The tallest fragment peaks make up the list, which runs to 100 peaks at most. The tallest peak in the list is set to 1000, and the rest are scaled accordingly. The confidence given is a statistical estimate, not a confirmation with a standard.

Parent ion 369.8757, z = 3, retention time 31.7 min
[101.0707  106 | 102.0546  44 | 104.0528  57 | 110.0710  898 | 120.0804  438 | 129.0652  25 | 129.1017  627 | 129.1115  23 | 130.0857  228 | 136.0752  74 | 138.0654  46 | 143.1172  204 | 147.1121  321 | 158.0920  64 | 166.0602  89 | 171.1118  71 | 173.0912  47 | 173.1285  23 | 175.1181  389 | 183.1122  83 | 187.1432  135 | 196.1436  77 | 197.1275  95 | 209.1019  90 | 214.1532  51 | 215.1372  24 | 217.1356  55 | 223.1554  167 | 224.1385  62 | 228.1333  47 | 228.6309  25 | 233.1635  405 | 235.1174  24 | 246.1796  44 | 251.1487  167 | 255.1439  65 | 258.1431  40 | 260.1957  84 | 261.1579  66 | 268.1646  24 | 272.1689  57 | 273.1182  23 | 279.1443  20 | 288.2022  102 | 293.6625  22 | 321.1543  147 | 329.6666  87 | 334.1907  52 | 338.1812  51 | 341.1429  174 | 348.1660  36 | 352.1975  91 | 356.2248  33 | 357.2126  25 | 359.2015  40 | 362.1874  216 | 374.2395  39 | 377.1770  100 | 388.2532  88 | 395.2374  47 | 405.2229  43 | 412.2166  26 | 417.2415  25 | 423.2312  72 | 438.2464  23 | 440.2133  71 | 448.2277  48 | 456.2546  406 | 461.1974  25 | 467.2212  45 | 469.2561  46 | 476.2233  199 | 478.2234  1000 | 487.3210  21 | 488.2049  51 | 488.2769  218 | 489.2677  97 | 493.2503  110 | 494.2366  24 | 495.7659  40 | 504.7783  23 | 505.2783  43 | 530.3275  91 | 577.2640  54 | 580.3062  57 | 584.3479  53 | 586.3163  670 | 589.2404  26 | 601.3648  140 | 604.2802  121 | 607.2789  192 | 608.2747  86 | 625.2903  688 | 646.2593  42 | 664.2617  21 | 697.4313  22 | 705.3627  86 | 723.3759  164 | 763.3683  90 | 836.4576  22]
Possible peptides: {"VATIHPDQVK": "almost certain"}
Mods: none; Elemental formula: C49H82N14O15; Calculated monoisotopic mass: 1106.6084 Da; Share of listed intensity explained: 36%; Bond coverage: 9 of 9; From protein: MSHA biogenesis protein MshK (VC_0401, H9L4T2); Position in protein: 77-86; Observed mass: 1106.605 Da
Peaks accounted for: 101.07 -> Imm-Q, 110.07 -> Imm-H, 129.10 -> y1-18, 130.09 -> y1-17, 143.12 -> a2, 147.11 -> y1, 171.11 -> b2, 246.18 -> y2, 293.66 -> y5^2, 341.14 -> internal-PDQ, 352.20 -> internal-TIH, 356.22 -> y3-18, 357.21 -> y3-17, 362.19 -> y6^2, 374.24 -> y3, 423.23 -> internal-ATIH, 440.21 -> internal-PDQV, 469.26 -> y8^2, 489.27 -> y4, 495.77 -> y9-18^2, 504.78 -> y9^2, 586.32 -> y5, 705.36 -> y6-18, 723.38 -> y6, 836.46 -> y7

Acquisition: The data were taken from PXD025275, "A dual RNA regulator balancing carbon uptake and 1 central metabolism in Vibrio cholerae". The sample derives from Vibrio cholerae O1 biovar El Tor str. N16961. Anti-FLAG co-immunoprecipitation from mid-log LB cultures; SP3 cleanup, reduction, alkylation, trypsin digestion; nanoLC on Acclaim PepMap C18 (50 cm) coupled to Q Exactive Plus; Proteome Discoverer SequestHT search. Experimental condition: material: cell lysate immunoprecipitate; genotype: wild type with SPA-tagged vcdP over-expression plasmid; treatment: anti-FLAG pull-down; medium: LB; time: mid-log phase. The sample was digested using trypsin. The fragmentation method was HCD, and the measurements were made on Q Exactive Plus.